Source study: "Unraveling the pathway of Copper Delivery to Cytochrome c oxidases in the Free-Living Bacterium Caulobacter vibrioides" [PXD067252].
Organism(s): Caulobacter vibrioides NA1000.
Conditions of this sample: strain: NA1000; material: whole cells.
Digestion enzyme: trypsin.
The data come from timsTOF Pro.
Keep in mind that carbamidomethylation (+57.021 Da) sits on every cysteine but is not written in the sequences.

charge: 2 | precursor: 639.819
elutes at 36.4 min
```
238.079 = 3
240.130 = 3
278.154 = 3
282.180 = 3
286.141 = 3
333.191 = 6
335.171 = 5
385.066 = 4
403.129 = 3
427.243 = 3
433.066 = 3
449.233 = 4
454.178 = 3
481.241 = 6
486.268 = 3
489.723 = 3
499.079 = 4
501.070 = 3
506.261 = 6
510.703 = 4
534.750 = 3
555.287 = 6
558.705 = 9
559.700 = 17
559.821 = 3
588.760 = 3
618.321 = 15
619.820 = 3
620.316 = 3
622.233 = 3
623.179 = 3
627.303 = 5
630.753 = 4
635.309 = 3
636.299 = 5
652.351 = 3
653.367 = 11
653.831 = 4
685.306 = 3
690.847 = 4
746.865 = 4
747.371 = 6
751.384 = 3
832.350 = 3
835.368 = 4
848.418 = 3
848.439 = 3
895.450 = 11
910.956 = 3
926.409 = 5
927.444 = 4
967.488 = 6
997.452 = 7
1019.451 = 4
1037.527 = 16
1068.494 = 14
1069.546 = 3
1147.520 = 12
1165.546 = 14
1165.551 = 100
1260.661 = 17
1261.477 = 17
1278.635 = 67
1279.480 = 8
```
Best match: IPAANCGLFGMK
Reliability: firm
Mods: only the fixed ones
Intensity explained: 43%
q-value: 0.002
Protein match: Amidase family protein (CCNA_01384, A0A0H3C7T1)
Observed mass: 1277.623 Da
Labelled peaks: y2 at 278.154, b3 at 282.180, y3 at 335.171, y10++ at 534.750, b6 at 627.303, y6-NH3 at 635.309, y6 at 652.351, y8 at 926.409, b9-NH3 at 927.444, y9 at 997.452, y10 at 1068.494, y11 at 1165.551, precursor at 1278.635